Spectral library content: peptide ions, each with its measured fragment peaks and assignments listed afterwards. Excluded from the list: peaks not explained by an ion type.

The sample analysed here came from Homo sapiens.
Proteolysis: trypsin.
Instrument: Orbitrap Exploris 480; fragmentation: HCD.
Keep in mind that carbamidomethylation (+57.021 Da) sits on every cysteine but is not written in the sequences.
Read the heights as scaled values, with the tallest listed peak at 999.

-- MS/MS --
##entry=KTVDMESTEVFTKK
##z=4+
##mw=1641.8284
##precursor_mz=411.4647
 m/z (Th)    I(rel) annotation
  939.532        35        y8
  852.480       111        y7
  751.434       476        y6
  733.432       103    y6-H2O
  704.330        54        b6
  622.391       501        y5
  604.382        33    y5-H2O
  575.287       439        b5
  557.276       106    b5-H2O
  547.293        36        a5
  534.787        58     y9^2+
  525.777       212 y9-H2O^2+
  523.325       604        y4
  505.314        83    y4-H2O
  470.263       335     y8^2+
  461.257        73 y8-H2O^2+
  444.245       999        b4
  426.746       163     y7^2+
  426.235       196    b4-H2O
  417.741        87 y7-H2O^2+
  416.254        32        a4
  376.259       275        y3
  367.216       157 y6-H2O^2+
  358.246        29    y3-H2O
  348.193        27 internal-VFT
  330.166        46 internal-TEV
  329.219       138        b3
  318.131        74 internal-EST
  316.153        76 internal-TVD
  311.700        54     y5^2+
  311.209        61    b3-H2O
  300.119       221 internal-EST-H2O
  279.143        29 b5-H2O^2+
  275.208       222        y2
  262.167        42     y4^2+
  261.093        35 internal-ME
  257.198        39    y2-H2O
  249.124        45 internal-FT
  247.146        29 internal-VF
  247.075        50 internal-DM
  233.098        36 internal-ME-CO
  231.098       195 internal-TE
  230.150       380        b2
  229.119        46 internal-EV
  221.129        33 internal-FT-CO
  219.081        54 internal-DM-CO
  213.124        29    b2-NH3
  213.088        87 internal-TE-H2O
  212.141        88    b2-H2O
  211.109        27 internal-EV-H2O
  203.103       182 internal-TE-CO
  201.123       115 internal-TV
  189.087       256 internal-ST
  183.114        68 internal-TV-H2O
  173.128        99 internal-TV-CO
  171.077       320 internal-ST-H2O
  161.092       231 internal-ST-CO
P(correct): 0.99

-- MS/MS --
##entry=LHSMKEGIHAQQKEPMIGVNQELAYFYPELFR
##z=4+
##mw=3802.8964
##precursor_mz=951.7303
 m/z (Th)    I(rel) annotation
 1689.847        59       y13
 1575.783        60       y12
 1447.728       188       y11
 1360.682        43       b12
 1335.692        61    b24^2+
 1318.682       485       y10
 1300.664        40   y10-H2O
 1244.118       129 b22^2+ isotope
 1243.612        67    b22^2+
 1205.600       899        y9
 1179.111        42    b21^2+
 1134.562       999        y8
 1115.062       133    b20^2+
 1106.553        46 b20-NH3^2+
 1058.054       185    b19^2+
 1034.521        40 b9 isotope
 1033.525        40        b9
 1008.514        69    b18^2+
  980.000       214    b17^2+
  971.499       914        y7
  923.460       124    b16^2+
  896.465        61        b8
  891.122       113 b24^3+ isotope
  890.786        46    b24^3+
  867.442       144    y29^4+
  867.112        61    b23^3+
  829.418       330    b22^3+
  824.431       953        y6
  809.412       131    b14^2+
  800.908        61 b14-NH3^2+
  800.403        51 b14-H2O^2+
  786.734       254 b21^3+ isotope
  786.403       156    b21^3+
  783.386        52        b7
  743.709       100    b20^3+
  705.701        72    b19^3+
  680.845        43    b12^2+
  672.677        46    b18^3+
  661.366       810        y5
  644.338        74    y5-NH3
  564.312        52        y4
  435.272       105        y3
  428.249        46 internal-KEGI
  372.150       110 internal-NQE
  371.192        49 internal-QEL
  342.183        49 internal-PMI
  338.180        83        b3
  331.186       107     y5^2+
  322.186        48        y2
  311.139        51 internal-YF
  283.145        86 internal-YF-CO
P(correct): 0.99